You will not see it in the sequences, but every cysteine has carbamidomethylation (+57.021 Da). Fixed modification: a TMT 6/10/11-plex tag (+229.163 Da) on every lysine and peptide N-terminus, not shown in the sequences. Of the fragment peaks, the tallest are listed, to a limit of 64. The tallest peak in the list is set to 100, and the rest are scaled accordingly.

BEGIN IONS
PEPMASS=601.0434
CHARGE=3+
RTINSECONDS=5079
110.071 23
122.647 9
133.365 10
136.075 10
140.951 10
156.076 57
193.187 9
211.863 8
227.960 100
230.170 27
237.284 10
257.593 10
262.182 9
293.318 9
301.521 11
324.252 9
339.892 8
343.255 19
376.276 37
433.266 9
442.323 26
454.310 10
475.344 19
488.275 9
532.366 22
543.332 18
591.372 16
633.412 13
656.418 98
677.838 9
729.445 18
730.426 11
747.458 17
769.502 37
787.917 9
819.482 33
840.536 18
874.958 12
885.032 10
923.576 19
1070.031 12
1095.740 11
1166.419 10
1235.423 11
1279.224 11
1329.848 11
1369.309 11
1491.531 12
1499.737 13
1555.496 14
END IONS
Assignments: 230.17 -> whole tag | 343.26 -> b1 | 376.28 -> y1 | 442.32 -> b2 | 475.34 -> y2 | 532.37 -> y3 | 633.41 -> y4 | 656.42 -> b4 | 729.45 -> y5-H2O | 730.43 -> y5-NH3 | 747.46 -> y5 | 769.50 -> b5 | 840.54 -> b6 | 923.58 -> b7-H2O
Matches:
  LVVDIATLNTGVK 0.99
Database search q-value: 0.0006; Observed mass: 1800.108 Da; Order taken from the database: V3-D4, T7-L8

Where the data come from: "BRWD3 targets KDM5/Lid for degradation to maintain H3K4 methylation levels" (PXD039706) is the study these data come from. The biological source of the sample is Drosophila melanogaster. Sample details: material: embryos; time: 18-24 h after egg laying; extract: anti-HA immunoprecipitation; mixed conditions: BRWD3-HA IP and Oregon-R control IP, 3 replicates each. Peptides were produced with trypsin as the protease. Spectra were acquired by HCD fragmentation; the instrument was Orbitrap Fusion.